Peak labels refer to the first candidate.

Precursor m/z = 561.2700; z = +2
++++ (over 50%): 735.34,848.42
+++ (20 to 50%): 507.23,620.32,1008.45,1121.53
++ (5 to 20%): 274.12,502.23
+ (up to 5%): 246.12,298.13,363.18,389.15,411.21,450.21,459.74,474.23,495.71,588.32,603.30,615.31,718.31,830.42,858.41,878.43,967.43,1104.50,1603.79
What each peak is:
363.18 → y3
450.21 → y4
507.23 → y5
620.32 → y6
735.34 → y7
848.42 → y8
1008.45 → y9
274.12 → b2
502.23 → b4
615.31 → b5
718.31 → y7-NH3
830.42 → y8-H2O
246.12 → a2
1121.53 → precursor
389.15 → int. C[+57.0215]LD
Top candidate: LC[+57.0215]LDIGSGMR (99%)
Mods: carbamidomethylation on C2
Precursor mass error: -10.2 ppm
Explained intensity: 94%
Bonds covered: 7 of 9
Precursor neutral mass: 1120.525 Da
Residues the ladder does not order: G8-R10

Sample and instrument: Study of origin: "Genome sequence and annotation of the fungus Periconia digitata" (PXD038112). In terms of species, the sample is from Periconia digitata. Sample conditions: strain: Y3 (CNCM I-4278); material: mycelium. Cleaved with trypsin. The peptides were measured on timsTOF Pro.